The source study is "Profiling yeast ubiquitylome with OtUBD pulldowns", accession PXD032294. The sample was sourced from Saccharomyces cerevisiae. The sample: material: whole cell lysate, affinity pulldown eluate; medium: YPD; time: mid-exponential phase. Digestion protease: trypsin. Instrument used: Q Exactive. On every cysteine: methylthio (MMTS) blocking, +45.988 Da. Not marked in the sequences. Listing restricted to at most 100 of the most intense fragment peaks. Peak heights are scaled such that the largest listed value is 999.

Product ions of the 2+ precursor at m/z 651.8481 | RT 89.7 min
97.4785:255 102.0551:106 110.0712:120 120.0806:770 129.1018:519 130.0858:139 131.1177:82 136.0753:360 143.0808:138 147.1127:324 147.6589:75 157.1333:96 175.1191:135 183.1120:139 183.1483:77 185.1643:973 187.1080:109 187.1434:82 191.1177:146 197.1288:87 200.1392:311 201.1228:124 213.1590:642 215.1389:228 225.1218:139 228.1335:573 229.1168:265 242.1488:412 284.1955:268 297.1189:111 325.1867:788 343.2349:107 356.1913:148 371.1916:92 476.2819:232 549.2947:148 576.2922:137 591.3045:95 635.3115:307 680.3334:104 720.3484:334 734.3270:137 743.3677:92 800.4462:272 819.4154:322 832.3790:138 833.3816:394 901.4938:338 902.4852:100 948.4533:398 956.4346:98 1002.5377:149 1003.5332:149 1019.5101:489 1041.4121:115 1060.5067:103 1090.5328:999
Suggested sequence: VIAAEVEDITSR [confident]
Modifications: none
Calculated mass: 1301.6827 Da
Explained intensity: 35%
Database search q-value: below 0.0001
Species: Saccharomyces cerevisiae
Order not fixed by the main ion series: V1-I2, I9-S11
Annotation:
- 102.0551: imm. E
- 175.1191: y1
- 185.1643: a2
- 213.1590: b2
- 284.1955: b3
- 371.1916: internal-AAEV
- 476.2819: y4
- 591.3045: y5
- 720.3484: y6
- 819.4154: y7
- 948.4533: y8
- 1019.5101: y9
- 1090.5328: y10